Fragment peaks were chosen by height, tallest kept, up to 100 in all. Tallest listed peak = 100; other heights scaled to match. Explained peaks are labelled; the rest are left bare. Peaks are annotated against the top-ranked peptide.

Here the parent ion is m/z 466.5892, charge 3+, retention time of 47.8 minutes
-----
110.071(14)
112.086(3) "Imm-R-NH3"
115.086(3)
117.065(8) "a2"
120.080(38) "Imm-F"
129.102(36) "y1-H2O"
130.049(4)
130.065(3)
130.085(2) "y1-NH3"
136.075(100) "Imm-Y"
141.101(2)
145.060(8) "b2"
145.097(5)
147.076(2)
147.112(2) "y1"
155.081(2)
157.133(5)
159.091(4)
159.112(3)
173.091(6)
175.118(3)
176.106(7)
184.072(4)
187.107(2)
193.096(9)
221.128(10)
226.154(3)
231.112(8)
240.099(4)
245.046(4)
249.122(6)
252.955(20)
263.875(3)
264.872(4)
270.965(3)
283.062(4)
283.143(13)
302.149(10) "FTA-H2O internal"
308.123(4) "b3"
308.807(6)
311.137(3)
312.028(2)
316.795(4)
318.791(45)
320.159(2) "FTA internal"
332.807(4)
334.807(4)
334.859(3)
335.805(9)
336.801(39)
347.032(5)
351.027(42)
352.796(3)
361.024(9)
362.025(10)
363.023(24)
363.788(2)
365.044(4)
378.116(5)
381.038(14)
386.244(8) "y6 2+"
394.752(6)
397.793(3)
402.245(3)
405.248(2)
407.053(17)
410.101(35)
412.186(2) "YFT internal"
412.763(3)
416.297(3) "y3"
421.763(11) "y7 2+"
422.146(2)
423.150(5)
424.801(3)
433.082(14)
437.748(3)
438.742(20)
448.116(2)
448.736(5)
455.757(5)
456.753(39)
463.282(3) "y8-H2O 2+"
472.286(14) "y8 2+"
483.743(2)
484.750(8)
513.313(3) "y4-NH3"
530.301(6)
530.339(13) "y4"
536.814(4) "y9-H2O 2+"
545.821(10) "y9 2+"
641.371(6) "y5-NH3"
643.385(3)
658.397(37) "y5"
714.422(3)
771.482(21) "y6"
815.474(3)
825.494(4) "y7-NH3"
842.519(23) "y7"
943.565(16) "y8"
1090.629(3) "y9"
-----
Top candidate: SGYFTAIQNLRK (prob. 99%)
Theoretical neutral mass: 1396.7463 Da
Precursor error: -0.4 ppm
Intensity explained: 40%
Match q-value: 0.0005
Protein: Lactotransferrin (LTF, P02788)
Residues: 341-352
Organism: Homo sapiens
Order not fixed by the main ion series: S1-G2, L10-R11

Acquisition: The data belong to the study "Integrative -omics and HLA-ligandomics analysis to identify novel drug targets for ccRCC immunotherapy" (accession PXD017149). The material is from Homo sapiens. Recorded for this sample: material: tumor tissue; clinical group: clear cell renal cell carcinoma; extract: HLA class II peptides (Tü39 and L243 immunoprecipitation). Protease treatment was omitted before the peptides were measured. The instrument in this experiment was LTQ Orbitrap; ions were fragmented by HCD.